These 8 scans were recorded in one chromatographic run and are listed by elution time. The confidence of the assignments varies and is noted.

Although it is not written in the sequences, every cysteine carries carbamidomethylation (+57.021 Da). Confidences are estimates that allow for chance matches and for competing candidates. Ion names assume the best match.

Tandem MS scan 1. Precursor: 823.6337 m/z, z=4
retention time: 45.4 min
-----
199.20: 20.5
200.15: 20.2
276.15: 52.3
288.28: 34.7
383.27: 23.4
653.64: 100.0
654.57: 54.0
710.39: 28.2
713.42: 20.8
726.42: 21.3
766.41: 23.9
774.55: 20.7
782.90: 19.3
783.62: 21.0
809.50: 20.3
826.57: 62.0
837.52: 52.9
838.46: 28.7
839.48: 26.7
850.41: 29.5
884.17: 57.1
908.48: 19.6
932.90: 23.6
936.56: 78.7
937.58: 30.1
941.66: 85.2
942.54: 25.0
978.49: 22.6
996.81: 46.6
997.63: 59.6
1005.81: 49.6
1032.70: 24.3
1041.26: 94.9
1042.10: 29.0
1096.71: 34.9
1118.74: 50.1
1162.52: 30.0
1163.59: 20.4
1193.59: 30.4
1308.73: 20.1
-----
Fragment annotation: 383.27 y3, 713.42 y6, 850.41 y7, 978.49 y8, 1193.59 y10, 1308.73 y11, 782.90 y14++, 826.57 y15++, 941.66 y17++, 1005.81 y18++, 766.41 b8, 837.52 b9, 936.56 b10, 199.20 a2, 809.50 a9, 908.48 a10, 884.17 y16++ or b18-H2O++, 1041.26 y19++ or b21-H2O++, 838.46 b9 M+1, 937.58 b10 M+1
Matches:
#1 LLGPQN[+0.9840]AAAVFQAQDDSGAQDSQQHNSEHAR [50%]
#2 LLGPQ[+0.9840]NAAAVFQAQDDSGAQDSQQHNSEHAR [30%]
#3 LLGPQNAAAVFQAQDDSGAQDSQQHNSEHAR with an M+1 precursor [10%]

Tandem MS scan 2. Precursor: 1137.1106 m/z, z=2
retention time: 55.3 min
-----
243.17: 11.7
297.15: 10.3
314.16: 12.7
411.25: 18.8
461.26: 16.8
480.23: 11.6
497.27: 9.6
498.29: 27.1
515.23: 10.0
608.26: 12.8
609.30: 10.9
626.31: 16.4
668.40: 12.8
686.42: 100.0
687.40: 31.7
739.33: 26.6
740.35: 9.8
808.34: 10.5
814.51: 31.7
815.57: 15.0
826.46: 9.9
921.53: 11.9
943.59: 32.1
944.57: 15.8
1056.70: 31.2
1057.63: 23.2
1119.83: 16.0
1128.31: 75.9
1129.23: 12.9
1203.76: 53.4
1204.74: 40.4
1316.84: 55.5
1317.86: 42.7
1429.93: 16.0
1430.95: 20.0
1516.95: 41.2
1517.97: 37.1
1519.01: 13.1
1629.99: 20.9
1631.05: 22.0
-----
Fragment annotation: 461.26 y5, 686.42 y7, 814.51 y8, 943.59 y9, 1056.70 y10, 1203.76 y11, 1316.84 y12, 1429.93 y13, 1516.95 y14, 1629.99 y15, 243.17 b2, 314.16 b3, 515.23 b5, 668.40 y7-H2O, 297.15 b3-NH3, 411.25 b4-NH3, 497.27 b5-H2O, 498.29 b5-NH3, 626.31 b6-H2O, 739.33 b7-H2O, 826.46 b8-H2O, 1128.31 precursor-H2O++, 687.40 y7 M+1, 944.57 y9 M+1, 1057.63 y10 M+1, 1204.74 y11 M+1, 1317.86 y12 M+1, 1517.97 y14 M+1, 1631.05 y15 M+1
Matches:
#1 QNANSQ[+0.9840]LSILFIEKPQGGTVK [90%]
Elemental formula: C100H165N27O33
Matched intensity: 86%

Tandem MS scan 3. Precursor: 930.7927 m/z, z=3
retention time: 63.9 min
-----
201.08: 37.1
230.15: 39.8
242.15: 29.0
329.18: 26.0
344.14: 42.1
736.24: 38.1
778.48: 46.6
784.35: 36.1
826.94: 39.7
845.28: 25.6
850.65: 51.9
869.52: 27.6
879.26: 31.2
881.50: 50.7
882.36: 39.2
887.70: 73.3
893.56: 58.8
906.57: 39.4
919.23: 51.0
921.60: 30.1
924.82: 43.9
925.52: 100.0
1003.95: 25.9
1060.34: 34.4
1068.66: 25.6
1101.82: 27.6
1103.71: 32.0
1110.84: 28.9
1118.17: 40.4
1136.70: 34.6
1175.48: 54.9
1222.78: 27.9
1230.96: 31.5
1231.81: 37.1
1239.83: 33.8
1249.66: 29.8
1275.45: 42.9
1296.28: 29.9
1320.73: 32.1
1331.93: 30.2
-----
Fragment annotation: none
Matches: unknown

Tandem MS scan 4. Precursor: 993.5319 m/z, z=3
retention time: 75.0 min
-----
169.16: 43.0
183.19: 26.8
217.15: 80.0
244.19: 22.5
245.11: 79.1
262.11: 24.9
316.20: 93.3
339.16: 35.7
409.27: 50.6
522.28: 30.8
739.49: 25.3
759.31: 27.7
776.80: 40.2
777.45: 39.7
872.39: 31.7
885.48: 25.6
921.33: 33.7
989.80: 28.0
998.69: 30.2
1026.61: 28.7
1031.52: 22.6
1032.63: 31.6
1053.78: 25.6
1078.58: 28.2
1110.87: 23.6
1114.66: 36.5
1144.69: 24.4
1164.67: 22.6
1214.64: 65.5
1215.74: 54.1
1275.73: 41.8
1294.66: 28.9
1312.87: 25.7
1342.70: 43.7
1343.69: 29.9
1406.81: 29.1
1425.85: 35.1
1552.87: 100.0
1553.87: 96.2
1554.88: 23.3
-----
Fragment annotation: none
Matches: unknown

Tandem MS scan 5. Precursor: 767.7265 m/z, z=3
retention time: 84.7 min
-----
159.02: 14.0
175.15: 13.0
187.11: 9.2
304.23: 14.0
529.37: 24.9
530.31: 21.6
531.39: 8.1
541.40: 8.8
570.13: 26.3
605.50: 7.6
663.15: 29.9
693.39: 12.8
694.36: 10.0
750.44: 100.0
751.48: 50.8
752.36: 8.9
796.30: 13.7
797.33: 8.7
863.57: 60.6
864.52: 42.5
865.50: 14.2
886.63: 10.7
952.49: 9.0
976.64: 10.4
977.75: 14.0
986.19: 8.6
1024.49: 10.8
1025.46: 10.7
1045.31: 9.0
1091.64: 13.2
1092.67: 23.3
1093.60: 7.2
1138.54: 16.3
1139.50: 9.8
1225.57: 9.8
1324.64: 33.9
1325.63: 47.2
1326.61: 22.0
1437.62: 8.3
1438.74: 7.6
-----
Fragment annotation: 175.15 y1, 304.23 y2, 530.31 y4, 693.39 y5, 750.44 y6, 863.57 y7, 976.64 y8, 1091.64 y9, 886.63 y17++, 187.11 b2, 529.37 b4, 1024.49 b9, 541.40 b10++, 1138.54 b11, 570.13 b11++, 605.50 b12++, 1324.64 b13, 663.15 b13++, 1437.62 b14, 531.39 y4 M+1, 751.48 y6 M+1, 864.52 y7 M+1, 1139.50 b11 M+1, 1438.74 b14 M+1
Matches:
#1 VSWRPPADDGGADILGYILER with an M+1 precursor [90%]
Elemental formula: C103H158N28O32
Matched intensity: 71%

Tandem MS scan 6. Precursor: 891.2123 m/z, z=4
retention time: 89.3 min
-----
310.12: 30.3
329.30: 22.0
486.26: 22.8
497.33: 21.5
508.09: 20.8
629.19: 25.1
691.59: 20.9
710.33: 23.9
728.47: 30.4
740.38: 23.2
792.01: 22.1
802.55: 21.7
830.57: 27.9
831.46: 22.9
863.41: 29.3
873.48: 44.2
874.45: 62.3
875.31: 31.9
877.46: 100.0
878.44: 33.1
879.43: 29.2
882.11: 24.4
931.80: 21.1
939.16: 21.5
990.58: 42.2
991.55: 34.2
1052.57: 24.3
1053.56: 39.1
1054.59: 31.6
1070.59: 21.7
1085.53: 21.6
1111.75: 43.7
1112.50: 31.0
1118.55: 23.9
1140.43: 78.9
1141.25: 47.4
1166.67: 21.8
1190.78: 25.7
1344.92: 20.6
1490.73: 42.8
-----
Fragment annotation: 740.38 y7, 877.46 y8, 990.58 y9, 830.57 y16++, 1111.75 y21++, 1140.43 y22++, 329.30 b3, 874.45 b8, 486.26 b9++, 1070.59 b10, 710.33 b7-NH3, 1052.57 b10-H2O, 1166.67 b11-NH3, 1053.56 b10-NH3 or y20++, 875.31 b8 M+1, 878.44 y8 M+1
Matches:
#1 QLSPTEAFPVLVGDMDNSGSLNAQVIHQLGPGLR with an M+1 precursor [40%]
#2 QLSPTEAFPVLVGDMDNSGSLN[+0.9840]AQVIHQLGPGLR [15%]
#3 QLSPTEAFPVLVGDMDN[+0.9840]SGSLNAQVIHQLGPGLR [15%]
#4 QLSPTEAFPVLVGDMDNSGSLNAQ[+0.9840]VIHQLGPGLR [10%]

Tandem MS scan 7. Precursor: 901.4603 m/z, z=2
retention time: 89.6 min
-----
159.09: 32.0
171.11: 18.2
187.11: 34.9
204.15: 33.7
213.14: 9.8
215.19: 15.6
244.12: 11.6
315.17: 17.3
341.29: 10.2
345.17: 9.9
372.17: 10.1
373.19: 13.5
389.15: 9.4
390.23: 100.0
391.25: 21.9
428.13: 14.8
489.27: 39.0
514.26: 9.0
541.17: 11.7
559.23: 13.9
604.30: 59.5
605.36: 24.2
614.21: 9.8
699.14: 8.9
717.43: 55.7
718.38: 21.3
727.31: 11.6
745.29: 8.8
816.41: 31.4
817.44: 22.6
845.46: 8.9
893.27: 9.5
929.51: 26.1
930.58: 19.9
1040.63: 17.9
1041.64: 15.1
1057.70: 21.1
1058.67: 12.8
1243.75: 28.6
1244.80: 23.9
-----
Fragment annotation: 204.15 y2, 390.23 y3, 489.27 y4, 604.30 y5, 717.43 y6, 929.51 y8, 1057.70 y9, 1243.75 y10, 171.11 b2, 373.19 b4, 559.23 b6, 745.29 b7, 187.11 y2-NH3, 372.17 y3-H2O, 1040.63 y9-NH3, 541.17 b6-H2O, 727.31 b7-H2O, 345.17 a4, 816.41 y7 or y14++, 159.09 immonium W, 391.25 y3 M+1, 605.36 y5 M+1, 718.38 y6 M+1, 930.58 y8 M+1, 1058.67 y9 M+1, 1244.80 y10 M+1
Matches:
#1 GLSDGEWQLVLN[+0.9840]VWGK [99%]
Elemental formula: C83H124N20O25
Matched intensity: 80%
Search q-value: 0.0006

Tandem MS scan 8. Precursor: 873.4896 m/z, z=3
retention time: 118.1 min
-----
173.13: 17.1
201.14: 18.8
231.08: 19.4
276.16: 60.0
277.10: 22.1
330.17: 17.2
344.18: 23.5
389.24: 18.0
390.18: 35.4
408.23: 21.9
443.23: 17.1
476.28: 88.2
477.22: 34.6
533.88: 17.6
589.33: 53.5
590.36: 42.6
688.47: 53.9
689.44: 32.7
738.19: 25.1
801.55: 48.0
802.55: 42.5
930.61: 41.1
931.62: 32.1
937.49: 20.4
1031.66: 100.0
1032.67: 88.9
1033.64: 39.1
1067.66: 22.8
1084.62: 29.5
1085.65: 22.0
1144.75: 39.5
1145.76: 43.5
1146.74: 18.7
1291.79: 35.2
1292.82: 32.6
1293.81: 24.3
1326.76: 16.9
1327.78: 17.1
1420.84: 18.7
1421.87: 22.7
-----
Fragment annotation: 389.24 y3, 476.28 y4, 589.33 y5, 688.47 y6, 801.55 y7, 930.61 y8, 1031.66 y9, 1144.75 y10, 1291.79 y11, 1420.84 y12, 390.18 b3, 443.23 b8++, 1084.62 b10, 1326.76 b12, 1067.66 b10-NH3, 533.88 b10-H2O++, 276.16 y2 or b2, 477.22 y4 M+1, 1085.65 b10 M+1, 1292.82 y11 M+1, 1327.78 b12 M+1
Matches:
#1 FKNPPVNSLSLEFLTELVISLEK with an M+1 precursor [80%]
#2 FKNPPVN[+0.9840]SLSLEFLTELVISLEK [5%]

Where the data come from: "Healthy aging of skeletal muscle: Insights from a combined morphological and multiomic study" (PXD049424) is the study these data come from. The analysed material came from Homo sapiens. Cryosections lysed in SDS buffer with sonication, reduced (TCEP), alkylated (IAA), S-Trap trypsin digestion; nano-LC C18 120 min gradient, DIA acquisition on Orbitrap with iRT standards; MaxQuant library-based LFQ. Conditions of this sample: material: skeletal muscle biopsy; clinical group: healthy (no neuromuscular disorder); extract: whole tissue protein lysate, tryptic digest. Digested with trypsin. Fragmentation was carried out by HCD, with Orbitrap Fusion Lumos as the instrument. Fragment masses are of low resolution, good to about 0.5 m/z.